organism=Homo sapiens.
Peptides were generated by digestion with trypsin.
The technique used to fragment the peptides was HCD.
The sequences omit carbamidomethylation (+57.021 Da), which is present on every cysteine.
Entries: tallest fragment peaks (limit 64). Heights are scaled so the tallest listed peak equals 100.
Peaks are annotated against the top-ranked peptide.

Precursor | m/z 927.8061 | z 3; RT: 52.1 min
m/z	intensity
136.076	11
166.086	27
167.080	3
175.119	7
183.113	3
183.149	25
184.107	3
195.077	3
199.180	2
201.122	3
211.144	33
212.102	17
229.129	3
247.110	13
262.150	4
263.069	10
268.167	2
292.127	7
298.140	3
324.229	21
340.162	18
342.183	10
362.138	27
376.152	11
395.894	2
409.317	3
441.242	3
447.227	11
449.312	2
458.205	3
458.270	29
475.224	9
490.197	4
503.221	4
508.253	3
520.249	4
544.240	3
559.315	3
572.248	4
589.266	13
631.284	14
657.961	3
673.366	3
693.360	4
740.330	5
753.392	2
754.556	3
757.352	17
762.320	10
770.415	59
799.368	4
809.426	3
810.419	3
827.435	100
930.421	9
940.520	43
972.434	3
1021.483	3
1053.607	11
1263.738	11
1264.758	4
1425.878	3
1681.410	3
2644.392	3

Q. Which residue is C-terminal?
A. R, that is, arginine.

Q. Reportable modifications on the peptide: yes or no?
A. Affirmative: oxidation on M2.

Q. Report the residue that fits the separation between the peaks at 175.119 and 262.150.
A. Taking the difference yields 87.031, in agreement with serine (S), residue mass 87.032.

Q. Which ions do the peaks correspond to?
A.
ion	m/z
y1	175.12
y2	262.15
y4	458.27
y5	559.32
y6	673.37
y7	770.42
y8	827.44
y9	940.52
y10	1053.61
y12	1263.74
b2	247.11
b3	362.14
b4	475.22
b5	589.27
b7	757.35
y4-17	441.24
y7-17	753.39
y8-18	809.43
y8-17	810.42
b2-64	183.11
b3-64	298.14
b5-17	572.25
b7-64	693.36
b7-17	740.33
a4	447.23
int. PL-28	183.15
int. NP-28	184.11
int. PL	211.14
int. NP	212.10
int. M(+15.99)D	263.07
int. LGP	268.17
int. QY	292.13
int. PLL	324.23
int. PNQ	340.16
int. MPL	342.18
int. M(+15.99)DL	376.15
int. M(+15.99)DLN	490.20
int. PNQY	503.22
int. PAPNQ	508.25
int. PNQYQ	631.28
int. PNQYQM	762.32
imm(Y)	136.08

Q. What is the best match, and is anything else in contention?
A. VM(+15.99)DLNPAPNQYQMPLLLGPNTPVSR
Confidence in the match: 99%

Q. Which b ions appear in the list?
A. b2, b3, b4, b5 and b7.

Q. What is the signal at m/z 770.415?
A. The annotation at m/z 770.415 is y7, which stands for the last 7 residues (PNTPVSR), charge 1+.

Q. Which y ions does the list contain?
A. y1, y2, y4, y5, y6, y7, y8, y9, y10 and y12.